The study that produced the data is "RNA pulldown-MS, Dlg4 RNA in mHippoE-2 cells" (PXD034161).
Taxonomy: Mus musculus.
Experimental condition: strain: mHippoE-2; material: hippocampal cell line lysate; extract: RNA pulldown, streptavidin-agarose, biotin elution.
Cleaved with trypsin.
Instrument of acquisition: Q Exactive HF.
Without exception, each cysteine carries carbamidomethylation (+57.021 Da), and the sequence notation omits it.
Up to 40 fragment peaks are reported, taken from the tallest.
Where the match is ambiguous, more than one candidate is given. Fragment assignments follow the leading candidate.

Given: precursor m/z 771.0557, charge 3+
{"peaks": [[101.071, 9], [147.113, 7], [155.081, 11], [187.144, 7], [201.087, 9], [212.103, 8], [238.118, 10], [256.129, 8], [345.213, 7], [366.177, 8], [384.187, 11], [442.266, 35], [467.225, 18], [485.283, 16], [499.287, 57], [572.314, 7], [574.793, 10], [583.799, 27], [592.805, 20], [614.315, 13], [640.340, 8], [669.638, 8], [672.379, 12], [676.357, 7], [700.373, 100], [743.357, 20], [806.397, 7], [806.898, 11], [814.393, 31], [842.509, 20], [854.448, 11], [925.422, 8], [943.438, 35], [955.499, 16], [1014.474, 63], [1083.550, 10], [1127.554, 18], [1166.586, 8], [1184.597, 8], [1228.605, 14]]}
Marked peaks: immonium Q at 101.071, y1 at 147.113, internal PG at 155.081, internal AE at 201.087, internal PGT-H2O at 238.118, internal PGT at 256.129, y3 at 345.213, internal QPGT at 384.187, y4 at 442.266, b4 at 485.283, y5 at 499.287, b5 at 572.314, b11-H2O^2 at 583.799, b11^2 at 592.805, y6 at 614.315, b12-H2O^2 at 640.340, a6 at 672.379, b13-NH3^2 at 676.357, b6 at 700.373, y7 at 743.357, y16^2 at 806.397, y16^2 iso1 at 806.898, y8 at 814.393, b8 at 854.448, y9-H2O at 925.422, y9 at 943.438, b9 at 955.499, y10 at 1014.474, b10 at 1083.550, y11 at 1127.554, b11-H2O at 1166.586, b11 at 1184.597, y12 at 1228.605
Best hit: RSLQSQPGTQTLAEAEDGPPTK
Conf.: firm
Not ruled out: nothing close
Mods: none
Formula: C96H159N29O37
Calculated mass: 2310.1452 Da
Mass error: +0.0 ppm
Matched intensity: 89%
Bonds covered: 16 of 21
Neutral mass: 2310.145 Da
Order taken from the database: R1-Q4, P7-G8, P20-T21